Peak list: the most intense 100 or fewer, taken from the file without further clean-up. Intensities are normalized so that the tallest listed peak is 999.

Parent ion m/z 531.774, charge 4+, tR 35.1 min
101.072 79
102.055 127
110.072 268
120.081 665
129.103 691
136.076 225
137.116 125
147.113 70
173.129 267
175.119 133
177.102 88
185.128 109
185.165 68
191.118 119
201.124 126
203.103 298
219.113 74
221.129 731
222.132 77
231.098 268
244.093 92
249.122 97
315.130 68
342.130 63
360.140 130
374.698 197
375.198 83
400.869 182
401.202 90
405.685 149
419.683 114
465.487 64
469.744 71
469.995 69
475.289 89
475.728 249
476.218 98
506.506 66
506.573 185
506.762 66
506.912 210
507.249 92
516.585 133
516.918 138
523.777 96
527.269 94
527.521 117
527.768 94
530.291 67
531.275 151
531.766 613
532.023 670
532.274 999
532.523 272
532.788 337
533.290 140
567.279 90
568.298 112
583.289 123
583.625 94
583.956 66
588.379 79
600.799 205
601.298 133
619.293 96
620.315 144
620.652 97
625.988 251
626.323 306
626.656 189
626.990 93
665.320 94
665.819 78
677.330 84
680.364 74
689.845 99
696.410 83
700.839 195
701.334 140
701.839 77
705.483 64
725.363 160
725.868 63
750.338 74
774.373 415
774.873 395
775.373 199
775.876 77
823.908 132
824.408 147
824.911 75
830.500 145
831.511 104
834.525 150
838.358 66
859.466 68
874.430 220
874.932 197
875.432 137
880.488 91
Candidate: TFKTVFAEHISDEC(cam)KRR
Certainty: 0.99
Mods: carbamidomethylation on C14 | Formula: C92H146N28O28S | Calculated monoisotopic mass: 2123.0582 Da | Matched intensity: 46% | Cleavages seen: 11 of 16 | Source protein: Large ribosomal subunit protein uL3 (RPL3, P39023) | Residues: 101-117 | Protein's organism: Homo sapiens
Peak labels:
102.06	imm. E
110.07	imm. H
120.08	imm. F
175.12	y1
221.13	a2
222.13	a2 isotope
249.12	b2
374.70	y5 2+
375.20	y5 2+ isotope
400.87	y9 3+
401.20	y9 3+ isotope
469.74	y15 4+
470.00	y15 4+ isotope
475.73	y7 2+
506.51	y16 4+
506.76	y16 4+ isotope
516.59	y12 3+
516.92	y12 3+ isotope
527.27	precursor-H2O 4+
527.52	precursor-H2O 4+ isotope
527.77	precursor-H2O 4+ 2nd isotope
583.29	y14 3+
583.63	y14 3+ isotope
583.96	y14 3+ 2nd isotope
600.80	y9 2+
601.30	y9 2+ isotope
625.99	y15 3+
626.32	y15 3+ isotope
626.66	y15 3+ 2nd isotope
626.99	y15 3+ 3rd isotope
665.32	y10 2+
665.82	y10 2+ isotope
700.84	y11 2+
701.33	y11 2+ isotope
701.84	y11 2+ 2nd isotope
774.37	y12 2+
774.87	y12 2+ isotope
775.37	y12 2+ 2nd isotope
775.88	y12 2+ 3rd isotope
823.91	y13 2+
824.41	y13 2+ isotope
824.91	y13 2+ 2nd isotope
874.43	y14 2+
874.93	y14 2+ isotope
875.43	y14 2+ 2nd isotope

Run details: The sample comes from Homo sapiens. Conditions of this sample: extract: whole proteome; method: triplex SILAC (light/medium/heavy), basic reversed-phase fractionation, Q Exactive; silac mix: light DMSO, medium lenalidomide 1 uM, heavy lenalidomide 10 uM; fraction: 10. Enzymatic digestion was performed using trypsin. Tandem mass spectra were obtained by HCD.